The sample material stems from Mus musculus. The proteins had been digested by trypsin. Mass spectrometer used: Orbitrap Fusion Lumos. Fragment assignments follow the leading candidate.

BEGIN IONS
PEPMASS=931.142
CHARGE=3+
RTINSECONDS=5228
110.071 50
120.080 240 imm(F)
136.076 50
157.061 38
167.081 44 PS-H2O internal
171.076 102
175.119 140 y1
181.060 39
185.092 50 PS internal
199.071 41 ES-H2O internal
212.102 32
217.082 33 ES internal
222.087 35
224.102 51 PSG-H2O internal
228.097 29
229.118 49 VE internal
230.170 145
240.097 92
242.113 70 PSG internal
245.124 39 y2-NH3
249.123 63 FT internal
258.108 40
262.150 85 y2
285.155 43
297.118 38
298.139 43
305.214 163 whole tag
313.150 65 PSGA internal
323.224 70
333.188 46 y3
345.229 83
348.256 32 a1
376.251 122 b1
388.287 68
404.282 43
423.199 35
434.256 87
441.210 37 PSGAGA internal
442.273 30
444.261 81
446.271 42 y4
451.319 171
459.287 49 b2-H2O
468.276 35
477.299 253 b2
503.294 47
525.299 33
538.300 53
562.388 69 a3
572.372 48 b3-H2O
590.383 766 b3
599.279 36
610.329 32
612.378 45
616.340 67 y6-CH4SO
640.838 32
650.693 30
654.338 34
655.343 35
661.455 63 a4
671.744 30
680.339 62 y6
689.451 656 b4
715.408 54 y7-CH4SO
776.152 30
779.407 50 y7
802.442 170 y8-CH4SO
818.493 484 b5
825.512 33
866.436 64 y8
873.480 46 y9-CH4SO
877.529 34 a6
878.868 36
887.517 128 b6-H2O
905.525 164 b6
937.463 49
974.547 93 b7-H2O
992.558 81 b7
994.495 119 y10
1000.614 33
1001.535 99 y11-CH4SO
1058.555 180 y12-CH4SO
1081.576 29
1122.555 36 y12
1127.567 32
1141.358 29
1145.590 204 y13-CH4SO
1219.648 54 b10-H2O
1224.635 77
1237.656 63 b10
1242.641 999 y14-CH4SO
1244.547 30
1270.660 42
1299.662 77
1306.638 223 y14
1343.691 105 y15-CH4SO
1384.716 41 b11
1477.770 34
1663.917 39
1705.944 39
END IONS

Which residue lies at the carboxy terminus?
Arginine, R.

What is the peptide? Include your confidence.
[TMTpro]-ATLVESSTSGFTPSGAGASVSM[Oxidation]IASR 0.99

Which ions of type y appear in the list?
y1, y2, y3, y4, y6, y7, y8, y10, y12 and y14.

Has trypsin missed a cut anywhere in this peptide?
Missed cleavages: none.

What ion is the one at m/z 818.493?
The ion b5 accounts for m/z 818.493: the first 5 residues (ATLVE), charge 1+.

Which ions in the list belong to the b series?
b1, b2, b3, b4, b5, b6, b7, b10 and b11.